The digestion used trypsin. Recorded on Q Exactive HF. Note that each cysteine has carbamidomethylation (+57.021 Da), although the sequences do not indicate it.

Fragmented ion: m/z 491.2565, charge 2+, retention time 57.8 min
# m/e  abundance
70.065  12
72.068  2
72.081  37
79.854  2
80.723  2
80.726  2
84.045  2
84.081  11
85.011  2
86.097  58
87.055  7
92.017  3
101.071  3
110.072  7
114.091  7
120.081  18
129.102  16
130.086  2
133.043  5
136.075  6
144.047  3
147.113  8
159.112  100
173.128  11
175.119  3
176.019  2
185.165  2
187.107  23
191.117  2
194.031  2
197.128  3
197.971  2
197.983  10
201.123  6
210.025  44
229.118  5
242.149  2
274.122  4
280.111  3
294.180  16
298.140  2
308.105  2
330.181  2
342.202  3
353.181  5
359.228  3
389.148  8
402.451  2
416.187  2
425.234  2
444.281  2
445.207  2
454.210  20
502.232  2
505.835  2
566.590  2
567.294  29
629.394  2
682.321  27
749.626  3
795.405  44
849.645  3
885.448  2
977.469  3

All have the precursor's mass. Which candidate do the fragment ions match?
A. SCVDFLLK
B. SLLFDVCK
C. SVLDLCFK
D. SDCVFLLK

Choose C, SVLDLCFK. The number of matched b and y ions is 1 for A, 2 for B, 7 for C and 1 for D.

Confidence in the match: 0.99
Explained peaks:
159.112 a2
86.097 imm L/I
795.405 y6
72.081 imm V
567.294 y4
682.321 y5
187.107 b2
454.210 y3
120.081 imm F
129.102 y1-H2O
294.180 y2
84.081 imm K-NH3
147.113 y1
389.148 int(DLC)
201.123 int(LD-CO)
133.043 imm C(cam)
229.118 int(LD)
274.122 int(LC)
342.202 int(LDL)
280.111 int(CF-CO)
308.105 int(CF)
130.086 y1-NH3
502.232 int(LDLC)